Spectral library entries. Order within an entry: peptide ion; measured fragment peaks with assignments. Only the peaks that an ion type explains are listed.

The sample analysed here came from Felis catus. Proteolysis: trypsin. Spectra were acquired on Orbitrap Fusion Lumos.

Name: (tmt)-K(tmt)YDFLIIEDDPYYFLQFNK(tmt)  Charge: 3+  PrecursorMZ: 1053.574
136.076 | 25% = immonium Y; 230.170 | 50% = whole tag; 376.275 | 38% = y(1)+; 433.263 | 100% = b(3)++; 490.316 | 26% = y(2)+
506.798 | 27% = b(4)++; 563.340 | 67% = b(5)++; 619.881 | 79% = b(6)++; 637.386 | 42% = y(3)+; 765.440 | 33% = y(4)+
855.971 | 68% = b(10)++; 878.533 | 32% = y(5)+; 1025.598 | 38% = y(6)+
Match confidence: firm

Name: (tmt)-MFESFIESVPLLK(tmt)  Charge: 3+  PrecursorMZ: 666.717
102.054 | 3% = immonium E; 120.080 | 19% = immonium F; 183.148 | 13% = int PL-CO; 211.143 | 7% = int PL; 230.169 | 13% = whole tag
243.133 | 3% = int IE; 350.251 | 12% = y(4)++; 361.209 | 3% = b(1)+; 376.275 | 25% = y(1)+; 489.358 | 33% = y(2)+
508.276 | 3% = b(2)+; 602.442 | 15% = y(3)+; 637.320 | 9% = b(3)+; 699.495 | 100% = y(4)+; 706.341 | 14% = b(4)-H2O+
724.352 | 29% = b(4)+; 843.424 | 8% = a(5)+; 853.409 | 11% = b(5)-H2O+; 871.419 | 64% = b(5)+; 885.597 | 1% = y(6)+
956.504 | 2% = a(6)+; 984.503 | 19% = b(6)+; 1113.545 | 9% = b(7)+; 1182.566 | 28% = b(8)-H2O+; 1200.577 | 8% = b(8)+
1281.636 | 3% = b(9)-H2O+
Match confidence: firm

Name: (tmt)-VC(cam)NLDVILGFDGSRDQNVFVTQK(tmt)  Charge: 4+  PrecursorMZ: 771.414
120.081 | 39% = immonium F; 230.170 | 86% = whole tag; 303.195 | 17% = y(3)++; 329.239 | 23% = b(1)+; 376.276 | 100% = y(1)+
504.336 | 26% = y(2)+; 603.312 | 15% = b(3)+; 605.383 | 46% = y(3)+; 704.448 | 18% = y(4)+; 804.439 | 30% = y(12)++
831.423 | 99% = b(5)+; 851.514 | 46% = y(5)+; 930.492 | 59% = b(6)+; 963.996 | 68% = y(15)++; 1020.538 | 24% = y(16)++
1043.575 | 22% = b(7)+; 1067.038 | 53% = b(17)++; 1116.568 | 24% = b(18)++; 1175.618 | 53% = y(19)-NH3++; 1190.105 | 19% = b(19)++
Match confidence: firm

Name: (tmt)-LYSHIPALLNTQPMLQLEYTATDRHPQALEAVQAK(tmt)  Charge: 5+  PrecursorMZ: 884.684
101.071 | 12% = immonium Q; 110.071 | 23% = immonium H; 169.097 | 28% = int PA; 229.101 | 9% = int PM; 230.170 | 19% = whole tag
282.181 | 43% = int IPA; 297.154 | 8% = int PQA; 365.708 | 52% = b(4)++; 376.277 | 29% = y(1)+; 395.265 | 9% = int IPAL
422.248 | 17% = b(5)++; 447.313 | 32% = y(2)+; 470.246 | 9% = int QPML; 470.777 | 14% = b(6)++; 506.295 | 25% = b(7)++
562.838 | 13% = b(8)++; 575.373 | 34% = y(3)+; 593.350 | 44% = b(3)+; 619.380 | 15% = b(9)++; 674.441 | 24% = y(4)+
676.396 | 12% = b(10)++; 702.415 | 32% = a(4)+; 712.401 | 10% = b(4)-H2O+; 717.922 | 10% = b(11)-H2O++; 730.409 | 100% = b(4)+
745.478 | 21% = y(5)+; 781.947 | 16% = b(12)-H2O++; 788.967 | 9% = y(12)++; 789.463 | 15% = y(12)++ iso1; 790.948 | 15% = b(12)++
815.498 | 13% = a(5)+; 843.493 | 82% = b(5)+; 874.520 | 20% = y(6)+; 932.516 | 13% = y(15)++; 983.040 | 22% = y(16)++
1064.571 | 31% = y(17)++; 1129.095 | 34% = y(18)++; 1185.634 | 34% = y(19)++; 1241.156 | 16% = y(20)-NH3++; 1283.750 | 14% = y(10)+
1411.750 | 16% = y(23)-NH3++; 1420.256 | 30% = y(23)++
Match confidence: firm

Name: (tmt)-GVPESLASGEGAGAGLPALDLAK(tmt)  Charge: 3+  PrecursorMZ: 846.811
141.102 | 7% = int PA-CO; 169.097 | 21% = int PA; 186.086 | 11% = int GAG; 187.071 | 7% = int GE; 227.101 | 8% = int PE
230.170 | 50% = whole tag; 274.103 | 11% = int SGE; 376.275 | 62% = y(1)+; 386.260 | 35% = b(2)+; 397.207 | 16% = int PALD
447.312 | 34% = y(2)+; 560.396 | 43% = y(3)+; 612.353 | 13% = b(4)+; 675.422 | 26% = y(4)+; 681.374 | 16% = b(5)-H2O+
699.388 | 25% = b(5)+; 788.505 | 15% = y(5)+; 812.471 | 40% = b(6)+; 859.542 | 11% = y(6)+; 883.508 | 52% = b(7)+
956.595 | 100% = y(7)+; 970.539 | 13% = b(8)+; 1027.561 | 11% = b(9)+; 1126.702 | 20% = y(9)+; 1156.600 | 11% = b(10)+
1284.661 | 11% = b(12)+
Match confidence: firm

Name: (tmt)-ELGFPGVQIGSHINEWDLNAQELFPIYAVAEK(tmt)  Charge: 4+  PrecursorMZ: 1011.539
110.071 | 8% = immonium H; 120.080 | 7% = immonium F; 159.091 | 20% = immonium W; 183.148 | 26% = int PI-CO; 200.102 | 9% = int AQ
211.143 | 17% = int PI; 230.169 | 20% = whole tag; 258.108 | 12% = int QE; 314.145 | 7% = int NAQ; 359.213 | 12% = b(1)+
371.191 | 7% = int QEL; 374.207 | 11% = int PIY; 376.275 | 40% = y(1)+; 445.243 | 21% = int PIYA; 472.295 | 7% = b(2)+
505.317 | 38% = y(2)+; 529.317 | 15% = b(3)+; 576.354 | 64% = y(3)+; 675.422 | 44% = y(4)+; 676.385 | 49% = b(4)+
717.387 | 11% = b(12)-H2O++; 726.393 | 19% = b(12)++; 746.459 | 36% = y(5)+; 782.940 | 11% = b(13)++; 783.435 | 14% = b(13)++ iso1
830.458 | 21% = b(6)+; 839.956 | 13% = b(14)++; 904.478 | 46% = b(15)++; 909.522 | 34% = y(6)+; 929.528 | 16% = b(7)+
997.516 | 22% = b(16)++; 1022.607 | 9% = y(7)+; 1055.032 | 71% = b(17)++; 1055.532 | 100% = b(17)++ iso1; 1057.584 | 21% = b(8)+
1111.572 | 22% = b(18)++; 1112.074 | 42% = b(18)++ iso1; 1119.657 | 99% = y(8)+; 1160.074 | 8% = b(19)-NH3++; 1168.592 | 23% = b(19)++
1170.678 | 10% = b(9)+; 1204.112 | 19% = b(20)++; 1204.612 | 33% = b(20)++ iso1; 1266.721 | 9% = y(9)+; 1314.713 | 9% = b(11)+
Match confidence: firm